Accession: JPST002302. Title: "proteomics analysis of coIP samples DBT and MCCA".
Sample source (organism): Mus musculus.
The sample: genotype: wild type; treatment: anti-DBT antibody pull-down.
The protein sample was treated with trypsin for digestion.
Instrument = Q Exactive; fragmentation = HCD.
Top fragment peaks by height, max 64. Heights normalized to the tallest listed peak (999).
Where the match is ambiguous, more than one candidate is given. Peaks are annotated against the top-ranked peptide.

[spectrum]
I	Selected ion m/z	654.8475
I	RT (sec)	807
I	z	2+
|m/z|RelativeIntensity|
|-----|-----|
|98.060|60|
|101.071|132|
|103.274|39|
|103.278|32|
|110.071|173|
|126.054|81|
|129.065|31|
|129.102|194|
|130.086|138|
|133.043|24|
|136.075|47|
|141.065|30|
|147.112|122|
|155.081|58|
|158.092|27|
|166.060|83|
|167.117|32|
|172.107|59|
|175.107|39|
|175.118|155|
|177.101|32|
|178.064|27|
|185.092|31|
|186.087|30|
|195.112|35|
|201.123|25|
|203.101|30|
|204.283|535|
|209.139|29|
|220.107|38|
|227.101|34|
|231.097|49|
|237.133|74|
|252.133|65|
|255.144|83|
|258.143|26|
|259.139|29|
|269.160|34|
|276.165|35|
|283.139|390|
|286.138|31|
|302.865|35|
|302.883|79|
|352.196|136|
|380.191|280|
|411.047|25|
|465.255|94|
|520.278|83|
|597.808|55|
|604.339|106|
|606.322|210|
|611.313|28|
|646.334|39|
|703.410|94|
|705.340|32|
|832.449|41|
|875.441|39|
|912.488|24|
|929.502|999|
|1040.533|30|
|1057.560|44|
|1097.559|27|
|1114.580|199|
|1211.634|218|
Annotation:
mz,ion
101.071,imm Q
155.081,internal-PG
158.092,y1-NH3
167.117,a2
175.118,y1
177.101,b2-H2O
186.087,internal-GQ
195.112,b2
201.123,internal-VT
227.101,internal-PE
252.133,b3
259.139,y2-NH3
276.165,y2
283.139,internal-PGQ
352.196,a4
380.191,b4
465.255,y8²⁺
520.278,y9-H2O²⁺
597.808,y11-NH3²⁺
604.339,y5
606.322,y11²⁺
646.334,parent-NH3²⁺
703.410,y6
832.449,y7
929.502,y8
1040.533,y9-NH3
1057.560,y9
1097.559,y10-NH3
1114.580,y10
1211.634,y11
Putative IDs:
1) PPGQPEVTNITR (confidence 99%)
Modified residues: none
Formula: C56H93N17O19
Calculated mass: 1307.6834 Da
Share of listed intensity explained: 61%
Protein match: Titin (Ttn, A2ASS6)
Residues: 27476-27487
Species: Mus musculus
Order not shown by the fragments: T8-I10